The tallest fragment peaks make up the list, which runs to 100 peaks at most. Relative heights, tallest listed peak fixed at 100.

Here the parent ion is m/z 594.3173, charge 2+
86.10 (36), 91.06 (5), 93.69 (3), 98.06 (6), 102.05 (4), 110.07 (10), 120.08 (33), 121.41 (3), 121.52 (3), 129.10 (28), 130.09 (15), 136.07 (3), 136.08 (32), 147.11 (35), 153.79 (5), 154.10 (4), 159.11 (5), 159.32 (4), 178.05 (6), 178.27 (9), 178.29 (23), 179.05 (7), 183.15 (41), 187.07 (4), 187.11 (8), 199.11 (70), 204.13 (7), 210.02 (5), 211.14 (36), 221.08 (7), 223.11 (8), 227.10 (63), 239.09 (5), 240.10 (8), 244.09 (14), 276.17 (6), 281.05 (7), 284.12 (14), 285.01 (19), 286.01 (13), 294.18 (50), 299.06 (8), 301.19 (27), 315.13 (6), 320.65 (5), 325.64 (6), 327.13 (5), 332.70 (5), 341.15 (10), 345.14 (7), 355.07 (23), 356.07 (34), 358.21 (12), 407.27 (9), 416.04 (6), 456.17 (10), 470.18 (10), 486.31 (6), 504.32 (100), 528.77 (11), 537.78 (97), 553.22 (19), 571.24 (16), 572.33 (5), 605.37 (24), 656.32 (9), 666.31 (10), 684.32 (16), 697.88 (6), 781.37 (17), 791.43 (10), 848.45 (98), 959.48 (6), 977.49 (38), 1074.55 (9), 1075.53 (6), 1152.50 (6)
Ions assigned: y1 = 147.11; y2 = 294.18; y3 = 407.27; y4 = 504.32; y5 = 605.37; y7 = 791.43; y8 = 848.45; y9 = 977.49; y10 = 1074.55; y10 2+ = 537.78; b2 = 211.14; b7 = 684.32; b8 = 781.37; y1-H2O = 129.10; y1-NH3 = 130.09; y4-H2O = 486.31; y9-H2O = 959.48; y10-H2O 2+ = 528.77; b7-H2O = 666.31; a2 = 183.15; a7 = 656.32; int EG = 187.07; int TP = 199.11; int PE = 227.10; int EGG = 244.09; int PEG = 284.12; int PEGG = 341.15; int PLF = 358.21; int PEGGET = 571.24; imm L/I = 86.10; imm E = 102.05; imm F = 120.08
Call: LPEGGETPLFK, probability 95%; or LPEGGETPIFK, probability 5%
These differ only by I and L, which have the same mass.
Mods: none
Elemental formula: C55H86N12O17
Cleavages seen: 9 of 10
Stretches of unproven order: G5-E6

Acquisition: The sample analysed here came from Homo sapiens. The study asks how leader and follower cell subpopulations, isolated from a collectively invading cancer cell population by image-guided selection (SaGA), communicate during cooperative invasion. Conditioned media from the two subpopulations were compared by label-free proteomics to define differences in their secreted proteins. The sample: material: conditioned medium; strain: leader subpopulation. Proteins were proteolysed with trypsin. Mass spectrometer Thermo Orbitrap Fusion Lumos Tribrid, fragmentation HCD.